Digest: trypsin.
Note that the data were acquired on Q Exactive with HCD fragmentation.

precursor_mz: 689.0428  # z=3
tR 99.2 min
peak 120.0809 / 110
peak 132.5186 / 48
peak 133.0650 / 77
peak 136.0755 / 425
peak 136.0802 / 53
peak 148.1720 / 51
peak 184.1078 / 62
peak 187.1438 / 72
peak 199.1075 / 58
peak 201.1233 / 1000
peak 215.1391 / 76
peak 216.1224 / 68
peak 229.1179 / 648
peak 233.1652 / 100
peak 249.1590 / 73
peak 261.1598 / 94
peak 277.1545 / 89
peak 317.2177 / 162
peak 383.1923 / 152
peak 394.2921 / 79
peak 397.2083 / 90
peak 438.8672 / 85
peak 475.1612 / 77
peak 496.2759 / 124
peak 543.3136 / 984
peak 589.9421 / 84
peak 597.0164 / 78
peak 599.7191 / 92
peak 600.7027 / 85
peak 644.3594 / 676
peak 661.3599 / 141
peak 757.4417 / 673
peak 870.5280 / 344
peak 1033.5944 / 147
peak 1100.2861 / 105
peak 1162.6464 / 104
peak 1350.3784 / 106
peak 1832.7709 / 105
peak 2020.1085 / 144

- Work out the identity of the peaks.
  y3 at 317.2177; y5 at 543.3136; y6 at 644.3594; y7 at 757.4417; y8 at 870.5280; y9 at 1033.5944; b2 at 229.1179; b6 at 661.3599; b4-H2O at 383.1923; b5-H2O at 496.2759; a2 at 201.1233; internal TL-CO at 187.1438; internal TP at 199.1075; internal TL at 215.1391; internal LF-CO at 233.1652; internal YL-CO at 249.1590; internal LF at 261.1598; internal YL at 277.1545; internal PEGL at 397.2083; imm F at 120.0809; imm Y at 136.0755

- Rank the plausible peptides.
  DLATLFLEEYLLTPEGLK [firm, 99%]

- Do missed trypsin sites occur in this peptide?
  The peptide contains none.